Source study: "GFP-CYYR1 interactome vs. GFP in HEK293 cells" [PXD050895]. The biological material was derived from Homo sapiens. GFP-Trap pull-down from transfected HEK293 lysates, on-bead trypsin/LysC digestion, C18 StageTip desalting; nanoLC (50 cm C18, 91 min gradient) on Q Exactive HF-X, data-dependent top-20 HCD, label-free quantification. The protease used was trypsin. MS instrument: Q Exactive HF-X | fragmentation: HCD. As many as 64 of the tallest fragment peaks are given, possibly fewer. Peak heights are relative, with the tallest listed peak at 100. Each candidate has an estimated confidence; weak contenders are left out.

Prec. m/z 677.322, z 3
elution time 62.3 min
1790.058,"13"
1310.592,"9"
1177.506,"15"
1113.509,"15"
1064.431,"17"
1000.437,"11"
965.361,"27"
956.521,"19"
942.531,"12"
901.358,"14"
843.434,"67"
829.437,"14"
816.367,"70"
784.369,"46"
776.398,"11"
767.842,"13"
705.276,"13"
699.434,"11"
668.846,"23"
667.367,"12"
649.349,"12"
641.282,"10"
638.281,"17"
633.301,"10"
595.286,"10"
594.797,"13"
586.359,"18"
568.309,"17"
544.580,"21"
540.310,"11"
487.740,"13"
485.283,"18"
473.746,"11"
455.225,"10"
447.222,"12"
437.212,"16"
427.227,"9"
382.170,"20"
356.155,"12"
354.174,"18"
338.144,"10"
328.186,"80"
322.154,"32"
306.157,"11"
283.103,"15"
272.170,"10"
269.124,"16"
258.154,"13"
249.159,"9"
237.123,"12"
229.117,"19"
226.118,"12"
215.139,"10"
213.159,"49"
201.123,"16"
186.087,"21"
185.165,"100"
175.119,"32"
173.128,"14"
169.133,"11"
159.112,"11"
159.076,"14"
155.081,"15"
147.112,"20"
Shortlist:
- VLDAPGGGSVLVMEHMDM[Oxidation]R - 60%
- VLDAPGGGSVLVMEHM[Oxidation]DMR - 40%
Localization is not certain.
From protein: Ketosamine-3-kinase (FN3KRP, Q9HA64)
Position in protein: 76-94
Species: Homo sapiens
Interpreted peaks (best match):
mz,ion
175.119,y(1)
185.165,a(2)
213.159,b(2)
226.118,internal APG
258.154,y(2)-CH4SO
269.124,internal PGGG
322.154,y(2)
328.186,b(3)
356.155,internal PGGGS
455.225,internal PGGGSV
641.282,y(5)-CH4SO
705.276,y(5)
767.842,y(14)++
784.369,y(15)-CH4SO++
816.367,y(15)++
901.358,y(7)-CH4SO
965.361,y(7)
1000.437,y(8)-CH4SO
1064.431,y(8)
1113.509,y(9)-CH4SO
1177.506,y(9)
Looks chimeric with: QGNVLPLWGNEK, 2+, precursor 677.86. Ions: y(1) 147.112, b(2) 186.087, y(4) 447.222, y(5) 633.301, y(7) 843.434, y(8) 956.521